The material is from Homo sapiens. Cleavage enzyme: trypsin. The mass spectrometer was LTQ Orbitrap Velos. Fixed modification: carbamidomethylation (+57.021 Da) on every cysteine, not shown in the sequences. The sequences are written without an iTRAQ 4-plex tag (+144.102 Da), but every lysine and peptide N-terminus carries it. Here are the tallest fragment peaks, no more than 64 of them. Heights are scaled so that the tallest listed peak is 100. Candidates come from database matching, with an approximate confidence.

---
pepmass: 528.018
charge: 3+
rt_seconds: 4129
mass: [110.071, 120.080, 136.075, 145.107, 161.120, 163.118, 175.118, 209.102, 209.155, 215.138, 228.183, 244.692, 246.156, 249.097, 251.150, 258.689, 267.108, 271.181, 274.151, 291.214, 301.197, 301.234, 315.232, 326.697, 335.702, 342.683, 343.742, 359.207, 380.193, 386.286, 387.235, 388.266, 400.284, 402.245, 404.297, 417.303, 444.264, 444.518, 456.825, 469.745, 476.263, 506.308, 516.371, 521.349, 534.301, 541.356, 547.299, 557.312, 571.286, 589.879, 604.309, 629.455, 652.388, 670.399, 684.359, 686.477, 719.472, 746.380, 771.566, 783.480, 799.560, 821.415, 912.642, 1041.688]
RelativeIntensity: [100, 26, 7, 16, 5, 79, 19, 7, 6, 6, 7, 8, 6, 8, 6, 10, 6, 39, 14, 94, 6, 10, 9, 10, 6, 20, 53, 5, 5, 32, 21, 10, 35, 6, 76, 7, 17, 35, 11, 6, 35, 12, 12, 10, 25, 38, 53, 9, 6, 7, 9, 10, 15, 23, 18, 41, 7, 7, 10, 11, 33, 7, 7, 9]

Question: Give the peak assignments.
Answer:
ion	m/z
y1	291.214
y2	404.297
y3	541.356
y3 2+	271.181
y4	670.399
y4 2+	335.702
y5	783.480
b1	417.303
b1 2+	209.155
b2	516.371
b2 2+	258.689
b3	629.455
b3 2+	315.232
b4	686.477
b4 2+	343.742
b5	799.560
b5 2+	400.284
b6	912.642
b6 2+	456.825
b7	1041.688
b7 2+	521.349
b8 2+	589.879
y2-H2O	386.286
y4-H2O	652.388
y4-H2O 2+	326.697
a5	771.566
internal-EH-H2O	249.097
internal-HL	251.150
internal-EH	267.108
internal-IEH	380.193
Imm-H	110.071
intact tag	145.107

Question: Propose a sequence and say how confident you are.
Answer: KVIGIIEHLK (prob. 0.99)

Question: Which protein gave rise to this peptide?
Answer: DNA ligase 4 (LIG4, P49917), residues 636 to 645.